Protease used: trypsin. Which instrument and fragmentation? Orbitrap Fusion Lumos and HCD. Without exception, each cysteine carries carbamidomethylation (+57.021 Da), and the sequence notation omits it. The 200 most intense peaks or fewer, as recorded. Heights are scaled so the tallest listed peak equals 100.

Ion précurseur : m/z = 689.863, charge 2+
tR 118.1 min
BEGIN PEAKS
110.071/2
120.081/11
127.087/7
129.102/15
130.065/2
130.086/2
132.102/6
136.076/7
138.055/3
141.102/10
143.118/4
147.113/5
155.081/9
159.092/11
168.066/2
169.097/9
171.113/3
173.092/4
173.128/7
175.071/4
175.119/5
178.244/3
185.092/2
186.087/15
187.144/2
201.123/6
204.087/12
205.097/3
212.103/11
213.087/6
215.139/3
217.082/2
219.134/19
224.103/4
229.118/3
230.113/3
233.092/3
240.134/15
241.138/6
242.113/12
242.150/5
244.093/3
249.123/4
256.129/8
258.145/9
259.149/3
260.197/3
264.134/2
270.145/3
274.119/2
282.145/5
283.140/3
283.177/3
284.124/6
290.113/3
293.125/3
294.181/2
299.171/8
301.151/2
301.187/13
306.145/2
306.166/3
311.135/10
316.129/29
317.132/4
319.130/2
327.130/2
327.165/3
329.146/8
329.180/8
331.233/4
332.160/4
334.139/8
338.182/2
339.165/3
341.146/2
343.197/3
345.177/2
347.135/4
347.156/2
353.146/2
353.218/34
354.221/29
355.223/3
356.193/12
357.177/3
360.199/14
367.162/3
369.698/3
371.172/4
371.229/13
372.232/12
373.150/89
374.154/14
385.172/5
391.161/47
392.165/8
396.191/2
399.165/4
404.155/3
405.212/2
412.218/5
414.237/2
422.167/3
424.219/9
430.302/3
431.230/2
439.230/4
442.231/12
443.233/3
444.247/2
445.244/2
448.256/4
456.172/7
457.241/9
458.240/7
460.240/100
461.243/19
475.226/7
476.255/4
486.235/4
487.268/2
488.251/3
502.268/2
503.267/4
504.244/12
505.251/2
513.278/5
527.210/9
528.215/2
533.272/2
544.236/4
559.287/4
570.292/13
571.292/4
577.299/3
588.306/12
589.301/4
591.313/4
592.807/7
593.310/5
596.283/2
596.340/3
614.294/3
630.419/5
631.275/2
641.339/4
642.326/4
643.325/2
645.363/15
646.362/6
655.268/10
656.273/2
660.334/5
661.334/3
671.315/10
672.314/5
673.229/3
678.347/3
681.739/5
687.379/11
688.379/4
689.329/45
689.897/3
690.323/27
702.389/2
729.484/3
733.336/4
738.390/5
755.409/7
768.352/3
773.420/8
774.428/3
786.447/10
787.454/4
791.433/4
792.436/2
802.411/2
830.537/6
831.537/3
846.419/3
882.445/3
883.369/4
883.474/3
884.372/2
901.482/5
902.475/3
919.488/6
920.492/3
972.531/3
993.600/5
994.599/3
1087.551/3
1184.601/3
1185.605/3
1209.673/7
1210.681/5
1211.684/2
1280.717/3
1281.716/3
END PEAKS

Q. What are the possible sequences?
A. {"ATGVFTTLQPGSSI": "99%"}

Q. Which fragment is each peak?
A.
mz,ion
460.240,y5
461.243,y5 iso1
219.134,y2
240.134,TGV-H2O internal
301.187,a4
570.292,y6-H2O
442.231,y5-H2O
242.113,PGS internal
212.103,b3-H2O
120.081,imm. F
258.145,TGV internal
155.081,b2-H2O
329.146,PGSS internal
329.180,b4
773.420,b8-H2O
201.123,y2-H2O
132.102,y1
919.488,b9
241.138,TGV-H2O internal iso1
901.482,b9-H2O
660.334,b7-H2O
173.092,b2
791.433,b8
571.292,y6-H2O iso1
476.255,b5
559.287,b6-H2O
224.103,PGS-H2O internal
448.256,a5
661.334,b7-H2O iso1
577.299,b6
920.492,b9 iso1
230.113,b3
283.140,QPG internal
306.166,y3
443.233,y5-H2O iso1
774.428,b8-H2O iso1
259.149,TGV internal iso1
343.197,TLQ internal
678.347,b7
345.177,y4-H2O
405.212,TGVF internal
792.436,b8 iso1
444.247,TTLQ internal

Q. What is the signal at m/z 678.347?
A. That peak, m/z 678.347, is b7: the first 7 residues (ATGVFTT), charge 1+.